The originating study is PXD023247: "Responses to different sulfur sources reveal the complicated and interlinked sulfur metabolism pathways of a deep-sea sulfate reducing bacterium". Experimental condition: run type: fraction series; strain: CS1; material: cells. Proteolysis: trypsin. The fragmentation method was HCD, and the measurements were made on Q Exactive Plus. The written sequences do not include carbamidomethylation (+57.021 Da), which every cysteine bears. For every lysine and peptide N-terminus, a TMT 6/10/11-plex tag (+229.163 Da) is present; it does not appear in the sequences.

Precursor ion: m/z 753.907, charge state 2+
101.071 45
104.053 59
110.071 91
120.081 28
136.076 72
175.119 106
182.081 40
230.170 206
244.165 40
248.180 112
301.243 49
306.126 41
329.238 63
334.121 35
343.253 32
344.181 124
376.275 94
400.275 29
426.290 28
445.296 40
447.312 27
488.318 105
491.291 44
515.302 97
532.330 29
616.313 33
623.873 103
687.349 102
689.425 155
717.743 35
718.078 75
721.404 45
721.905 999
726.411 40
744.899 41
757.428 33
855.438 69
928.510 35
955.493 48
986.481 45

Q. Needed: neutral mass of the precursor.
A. 1505.799 Da, from (m/z − 1.00728) × 2.

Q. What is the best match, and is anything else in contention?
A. VADLEM(ox)DLISR
Confidence: 0.99

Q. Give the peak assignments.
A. 721.91: precursor-64(2+), 230.17: whole tag, 175.12: y1, 488.32: y4, 515.30: b3, 329.24: b1, 104.05: imm M, 301.24: a1, 955.49: b7-64, 744.90: precursor-18(2+), 928.51: y8-64, 757.43: b5, 400.28: b2